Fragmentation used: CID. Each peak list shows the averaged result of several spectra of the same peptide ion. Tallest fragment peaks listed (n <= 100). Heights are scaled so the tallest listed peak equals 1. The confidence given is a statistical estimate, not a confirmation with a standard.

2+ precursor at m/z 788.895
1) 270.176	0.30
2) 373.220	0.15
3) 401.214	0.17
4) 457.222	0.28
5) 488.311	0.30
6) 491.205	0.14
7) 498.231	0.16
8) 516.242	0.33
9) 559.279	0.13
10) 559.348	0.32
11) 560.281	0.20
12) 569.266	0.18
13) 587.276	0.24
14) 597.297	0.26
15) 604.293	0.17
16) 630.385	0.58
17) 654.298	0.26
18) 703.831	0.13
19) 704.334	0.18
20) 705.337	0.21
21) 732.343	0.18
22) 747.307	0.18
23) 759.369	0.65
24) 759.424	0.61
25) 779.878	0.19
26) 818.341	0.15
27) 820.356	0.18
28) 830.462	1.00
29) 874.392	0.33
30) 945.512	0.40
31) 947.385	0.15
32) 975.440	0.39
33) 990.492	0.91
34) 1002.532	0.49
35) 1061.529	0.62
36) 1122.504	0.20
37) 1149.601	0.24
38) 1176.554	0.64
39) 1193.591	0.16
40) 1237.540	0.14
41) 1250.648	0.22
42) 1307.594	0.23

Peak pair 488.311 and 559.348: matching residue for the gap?
The difference is 71.037, which corresponds to alanine (A), residue mass 71.037.

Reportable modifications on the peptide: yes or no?
Yes, carbamidomethylation on C7.

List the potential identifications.
IGVMDAC(cam)AEAASIIR
Reliability: 0.99
Other contenders: nothing close

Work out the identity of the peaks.
b3 270.18; a4 373.22; b4 401.21; y4 488.31; b5-H2O 498.23; b5 516.24; a6 559.28; y5 559.35; b6-H2O 569.27; b6 587.28; y6 630.39; y12++ 654.30; y13++ 703.83; y13++ M+1 704.33; y14++ 732.34; b7 747.31; y7 759.42; parent-H2O++ 779.88; b8 818.34; y8 830.46; b9 947.39; y9 990.49; y10 1061.53; y11 1176.55; y12 1307.59

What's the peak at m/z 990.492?
The peak at m/z 990.492 belongs to y9, i.e. the last 9 residues (CAEAASIIR), charge 1+.